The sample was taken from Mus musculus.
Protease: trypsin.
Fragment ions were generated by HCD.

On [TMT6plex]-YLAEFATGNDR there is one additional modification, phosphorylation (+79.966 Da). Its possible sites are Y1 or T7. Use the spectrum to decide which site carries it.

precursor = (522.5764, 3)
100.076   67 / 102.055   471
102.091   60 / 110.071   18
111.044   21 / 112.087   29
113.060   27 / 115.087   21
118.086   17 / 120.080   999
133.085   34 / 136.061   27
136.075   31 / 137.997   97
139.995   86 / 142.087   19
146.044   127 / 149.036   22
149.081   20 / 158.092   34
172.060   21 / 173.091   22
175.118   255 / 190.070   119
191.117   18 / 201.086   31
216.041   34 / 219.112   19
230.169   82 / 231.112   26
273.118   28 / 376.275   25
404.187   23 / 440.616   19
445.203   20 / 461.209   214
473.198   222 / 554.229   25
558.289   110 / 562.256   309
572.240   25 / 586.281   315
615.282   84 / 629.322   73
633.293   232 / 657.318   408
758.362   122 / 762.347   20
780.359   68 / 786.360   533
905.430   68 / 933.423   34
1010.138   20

Putting the modification on Y1 matches b2 at 586.281, b3 at 657.318 and b4 at 786.360; putting it on T7 does not. The peptide is [TMT6plex]-Y[Phospho]LAEFATGNDR; the site is Y1.

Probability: 99%
Marked peaks: 102.055 -> immonium E, 112.087 -> immonium R-NH3, 120.080 -> immonium F, 136.075 -> immonium Y, 158.092 -> y1-NH3, 173.091 -> internal AT, 175.118 -> y1, 191.117 -> internal FA-CO, 201.086 -> internal AE, 216.041 -> immonium Y(ph), 219.112 -> internal FA, 230.169 -> cleaved tag, 273.118 -> y2-NH3, 404.187 -> y3, 445.203 -> a1, 461.209 -> y4, 473.198 -> b1, 558.289 -> a2, 562.256 -> y5, 586.281 -> b2, 615.282 -> y6-H2O, 629.322 -> a3, 633.293 -> y6, 657.318 -> b3, 758.362 -> a4, 762.347 -> y7-H2O, 780.359 -> y7, 786.360 -> b4, 905.430 -> a5, 933.423 -> b5